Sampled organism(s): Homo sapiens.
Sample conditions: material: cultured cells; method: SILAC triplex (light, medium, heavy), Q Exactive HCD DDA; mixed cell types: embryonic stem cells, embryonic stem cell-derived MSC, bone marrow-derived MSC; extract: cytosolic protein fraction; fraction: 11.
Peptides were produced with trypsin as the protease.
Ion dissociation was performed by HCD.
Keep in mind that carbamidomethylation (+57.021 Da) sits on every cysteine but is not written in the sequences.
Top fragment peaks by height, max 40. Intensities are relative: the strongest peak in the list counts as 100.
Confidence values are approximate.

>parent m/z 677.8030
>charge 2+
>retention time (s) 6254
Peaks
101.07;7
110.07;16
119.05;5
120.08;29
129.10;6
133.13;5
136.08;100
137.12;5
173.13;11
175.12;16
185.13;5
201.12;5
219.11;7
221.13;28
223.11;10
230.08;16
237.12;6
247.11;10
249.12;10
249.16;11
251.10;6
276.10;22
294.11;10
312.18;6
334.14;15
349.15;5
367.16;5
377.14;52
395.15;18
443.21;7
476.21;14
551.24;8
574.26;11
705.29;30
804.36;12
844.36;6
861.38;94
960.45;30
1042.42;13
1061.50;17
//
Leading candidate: [Carbamyl]-SYTVGVMMMHR, 99%
Mods: carbamylation on the N-terminus
Chemical formula: C56H91N17O16S3
Explained intensity: 71%
Bonds covered: 9 of 10
From protein: Serpin H1 (SERPINH1, P50454)
Protein's organism: Homo sapiens
Order not shown by the fragments: S1-Y2
Marked peaks:
| m/z | ion |
|---|---|
| 136.08 | Y immonium |
| 861.38 | y7 |
| 377.14 | b3-H2O |
| 705.29 | y5 |
| 960.45 | y8 |
| 276.10 | b2-H2O |
| 395.15 | b3 |
| 1061.50 | y9 |
| 110.07 | H immonium |
| 175.12 | y1 |
| 476.21 | b4-H2O |
| 804.36 | y6 |
| 574.26 | y4 |
| 173.13 | internal TV-CO |
| 294.11 | b2 |
| 551.24 | b5 |
| 443.21 | y3 |
| 312.18 | y2 |
| 844.36 | y7-NH3 |
| 367.16 | a3 |
| 201.12 | internal TV |